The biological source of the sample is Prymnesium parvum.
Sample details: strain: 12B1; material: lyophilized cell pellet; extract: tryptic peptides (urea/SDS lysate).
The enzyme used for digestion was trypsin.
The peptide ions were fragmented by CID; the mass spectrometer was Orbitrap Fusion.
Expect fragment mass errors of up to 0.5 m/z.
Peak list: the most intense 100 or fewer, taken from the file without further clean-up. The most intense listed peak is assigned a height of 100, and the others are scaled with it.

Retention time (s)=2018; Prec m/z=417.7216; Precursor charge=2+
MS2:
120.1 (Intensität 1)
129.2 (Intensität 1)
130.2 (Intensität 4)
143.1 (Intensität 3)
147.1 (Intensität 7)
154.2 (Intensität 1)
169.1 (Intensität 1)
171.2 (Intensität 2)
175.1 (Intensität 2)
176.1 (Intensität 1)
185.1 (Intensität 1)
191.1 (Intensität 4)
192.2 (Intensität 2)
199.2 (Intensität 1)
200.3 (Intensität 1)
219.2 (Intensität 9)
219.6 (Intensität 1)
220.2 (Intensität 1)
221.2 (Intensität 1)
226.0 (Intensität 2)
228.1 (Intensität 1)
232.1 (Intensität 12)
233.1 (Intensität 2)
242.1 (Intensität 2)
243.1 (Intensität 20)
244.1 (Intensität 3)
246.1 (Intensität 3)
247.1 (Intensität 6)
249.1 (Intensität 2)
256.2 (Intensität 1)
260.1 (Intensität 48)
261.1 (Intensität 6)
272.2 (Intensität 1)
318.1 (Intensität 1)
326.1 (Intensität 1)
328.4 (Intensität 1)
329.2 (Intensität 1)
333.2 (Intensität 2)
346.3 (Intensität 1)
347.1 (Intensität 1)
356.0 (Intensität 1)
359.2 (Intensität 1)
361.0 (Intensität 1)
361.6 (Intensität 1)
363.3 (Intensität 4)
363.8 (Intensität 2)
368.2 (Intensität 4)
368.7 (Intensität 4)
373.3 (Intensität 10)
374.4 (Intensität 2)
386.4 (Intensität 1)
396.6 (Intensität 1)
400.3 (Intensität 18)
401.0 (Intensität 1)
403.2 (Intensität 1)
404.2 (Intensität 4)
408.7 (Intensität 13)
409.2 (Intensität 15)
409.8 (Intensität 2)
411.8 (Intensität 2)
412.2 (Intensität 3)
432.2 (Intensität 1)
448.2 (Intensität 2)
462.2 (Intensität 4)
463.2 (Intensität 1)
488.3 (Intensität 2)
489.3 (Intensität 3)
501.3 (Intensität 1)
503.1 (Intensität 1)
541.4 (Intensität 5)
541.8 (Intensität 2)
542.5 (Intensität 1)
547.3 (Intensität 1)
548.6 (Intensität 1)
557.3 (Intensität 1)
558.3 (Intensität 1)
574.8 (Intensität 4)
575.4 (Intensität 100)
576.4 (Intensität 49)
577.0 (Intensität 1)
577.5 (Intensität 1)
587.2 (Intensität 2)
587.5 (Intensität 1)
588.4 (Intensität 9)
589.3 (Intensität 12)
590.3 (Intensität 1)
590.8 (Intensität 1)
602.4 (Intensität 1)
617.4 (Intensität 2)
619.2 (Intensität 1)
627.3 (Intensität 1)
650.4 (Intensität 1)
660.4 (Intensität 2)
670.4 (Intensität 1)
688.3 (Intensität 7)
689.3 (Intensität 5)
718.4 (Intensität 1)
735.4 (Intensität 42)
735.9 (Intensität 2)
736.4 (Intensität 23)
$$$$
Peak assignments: 147.1 is y1+ +K | 373.3 is y3+ +LI | 488.3 is y4+ +D | 575.4 is y5+ +S | 735.4 is y6+ +C[+57.0215] | 368.2 is y6++ | 260.1 is b2+ +VC[+57.0215] | 462.2 is b4+ +SD | 688.3 is b6+ +LI | 232.1 is a2+ | 660.4 is a6+ | 243.1 is y2-NH3+ or b2-NH3+ | 408.7 is p-H2O++ | 374.4 is y3+ 13C | 463.2 is b4+ 13C | 576.4 is y5+ 13C
Leading candidate: VC[+57.0215]SDLIK
Confidence: 99%
Could also be: nothing close
Elemental formula: C35H63N9O12S
Explained intensity: 59%
Cleavages seen: 5 of 6
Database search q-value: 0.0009
Measured neutral mass: 833.429 Da